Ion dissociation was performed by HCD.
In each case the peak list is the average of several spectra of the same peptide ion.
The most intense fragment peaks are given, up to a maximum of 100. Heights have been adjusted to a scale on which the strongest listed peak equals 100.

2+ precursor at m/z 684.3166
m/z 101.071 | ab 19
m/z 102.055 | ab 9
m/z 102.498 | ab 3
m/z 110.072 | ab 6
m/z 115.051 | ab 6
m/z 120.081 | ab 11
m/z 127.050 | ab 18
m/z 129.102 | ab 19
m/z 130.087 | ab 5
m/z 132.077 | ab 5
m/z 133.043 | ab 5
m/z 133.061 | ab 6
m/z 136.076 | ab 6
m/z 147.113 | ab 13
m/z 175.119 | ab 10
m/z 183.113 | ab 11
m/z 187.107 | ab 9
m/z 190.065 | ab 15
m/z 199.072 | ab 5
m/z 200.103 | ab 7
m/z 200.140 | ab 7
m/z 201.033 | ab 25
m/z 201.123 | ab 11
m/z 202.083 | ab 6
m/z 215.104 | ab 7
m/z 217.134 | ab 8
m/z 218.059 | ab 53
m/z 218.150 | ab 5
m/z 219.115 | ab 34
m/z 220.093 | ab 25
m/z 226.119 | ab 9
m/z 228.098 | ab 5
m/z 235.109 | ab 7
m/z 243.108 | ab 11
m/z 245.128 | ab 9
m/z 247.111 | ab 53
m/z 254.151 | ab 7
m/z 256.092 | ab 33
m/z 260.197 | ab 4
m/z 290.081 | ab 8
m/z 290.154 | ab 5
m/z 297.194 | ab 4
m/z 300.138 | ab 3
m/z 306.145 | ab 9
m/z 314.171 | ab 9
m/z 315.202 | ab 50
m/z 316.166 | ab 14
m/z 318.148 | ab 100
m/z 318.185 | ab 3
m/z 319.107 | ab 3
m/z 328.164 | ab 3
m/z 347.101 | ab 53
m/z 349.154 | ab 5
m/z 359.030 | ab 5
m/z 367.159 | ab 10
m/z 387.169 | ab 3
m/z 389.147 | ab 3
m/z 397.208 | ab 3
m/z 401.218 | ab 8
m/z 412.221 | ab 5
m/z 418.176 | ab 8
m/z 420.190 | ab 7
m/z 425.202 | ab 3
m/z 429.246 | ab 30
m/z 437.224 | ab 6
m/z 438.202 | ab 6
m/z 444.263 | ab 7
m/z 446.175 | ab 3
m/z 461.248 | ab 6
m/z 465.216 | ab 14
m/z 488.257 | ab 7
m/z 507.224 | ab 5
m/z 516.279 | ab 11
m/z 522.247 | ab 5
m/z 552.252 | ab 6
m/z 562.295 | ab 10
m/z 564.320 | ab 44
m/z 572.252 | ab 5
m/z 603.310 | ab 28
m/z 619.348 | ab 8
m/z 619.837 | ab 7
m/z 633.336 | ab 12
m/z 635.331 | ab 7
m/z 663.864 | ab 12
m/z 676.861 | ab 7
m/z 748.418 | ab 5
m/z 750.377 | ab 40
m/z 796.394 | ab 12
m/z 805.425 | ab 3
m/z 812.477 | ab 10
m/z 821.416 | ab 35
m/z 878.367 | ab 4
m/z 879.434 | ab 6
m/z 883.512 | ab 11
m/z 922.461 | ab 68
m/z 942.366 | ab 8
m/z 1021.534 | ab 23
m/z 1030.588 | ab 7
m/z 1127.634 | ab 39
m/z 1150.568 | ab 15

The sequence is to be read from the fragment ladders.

The precursor at m/z 684.3166 with charge 2+ has a neutral mass of 1366.619 Da.

The y series goes from the C-terminus, and its starting value is water plus a proton (19.018):
y1 147.113: +128.095 = K
y2 218.150: +71.037 = A
y3 315.202: +97.052 = P
y4 429.246: +114.044 = N
y5 516.279: +87.033 = S
y6 603.310: +87.031 = S
y7 750.377: +147.067 = F
y8 821.416: +71.039 = A
y9 922.461: +101.045 = T
y10 1021.534: +99.073 = V
y11 1150.568: +129.034 = E
Going from the last y ion to the whole peptide (MH+): 217.06 = a gap consistent with C + N

The b series is read from the N-terminus and starts from a proton (1.007):
b2 218.059: +217.052 = a gap consistent with C + N
b3 347.101: +129.042 = E
b4 446.175: +99.074 = V

Result: <gap 217.052>EVTAFSSNPAK, incomplete where a mass is shown.

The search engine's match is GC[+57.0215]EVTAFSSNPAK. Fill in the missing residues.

217.052 = GC[+57.0215] (calculated 217.052)
Its calculated mass is 1366.619 Da, and the precursor gives 1366.619.

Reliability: 99%
Assigned peaks:
- y1, 147.113
- y2, 218.150
- y3, 315.202
- y4, 429.246
- y5, 516.279
- y6, 603.310
- y7, 750.377
- y8, 821.416
- y9, 922.461
- y10, 1021.534
- y11, 1150.568
- b2, 218.059
- b3, 347.101
- b4, 446.175
- y1-18, 129.102
- y1-17, 130.087
- y2-18, 200.140
- y2-17, 201.123
- y3-18, 297.194
- y4-17, 412.221
- a2, 190.065
- a3, 319.107
- a4, 418.176
- internal AFS, 306.145
- internal C[+57.0215]EV, 389.147
- E immonium, 102.055
- F immonium, 120.081
- C(cam) immonium, 133.043